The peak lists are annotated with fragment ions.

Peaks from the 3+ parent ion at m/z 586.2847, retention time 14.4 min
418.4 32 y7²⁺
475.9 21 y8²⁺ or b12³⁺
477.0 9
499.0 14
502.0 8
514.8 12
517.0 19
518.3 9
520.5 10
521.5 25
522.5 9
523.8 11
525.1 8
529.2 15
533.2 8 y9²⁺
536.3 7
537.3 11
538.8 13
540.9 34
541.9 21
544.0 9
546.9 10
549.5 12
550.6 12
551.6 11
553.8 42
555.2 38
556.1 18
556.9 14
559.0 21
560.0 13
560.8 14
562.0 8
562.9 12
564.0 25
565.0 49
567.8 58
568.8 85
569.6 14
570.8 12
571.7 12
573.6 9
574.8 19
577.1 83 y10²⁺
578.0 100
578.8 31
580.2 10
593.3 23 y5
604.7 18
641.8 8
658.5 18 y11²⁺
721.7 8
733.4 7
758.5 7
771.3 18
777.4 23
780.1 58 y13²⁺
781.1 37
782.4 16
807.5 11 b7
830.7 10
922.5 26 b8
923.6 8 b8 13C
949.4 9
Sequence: VVDKYSDDNKPYKEG
Match confidence: secure
Lower-ranked matches: n/a
Modifications: none | Chemical formula: C77H117N19O28 | Calculated monoisotopic mass: 1755.8315 Da | Explained intensity: 21% | Bonds covered: 7 of 14 | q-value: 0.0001 | Source protein: Uncharacterized leukocidin-like protein 2 (SAV2005, Q931I5) | Residues: 337-351 | Species: Staphylococcus aureus

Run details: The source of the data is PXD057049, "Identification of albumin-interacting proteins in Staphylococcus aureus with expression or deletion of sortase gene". Sample source (organism): Staphylococcus aureus. Sample details: genotype: wild type; treatment: albumin bait; extract: albumin pull-down. The protein sample was treated with trypsin for digestion. The fragmentation method was CID, and the measurements were made on LTQ Orbitrap Elite. Fragment masses are of low resolution, good to about 0.5 m/z.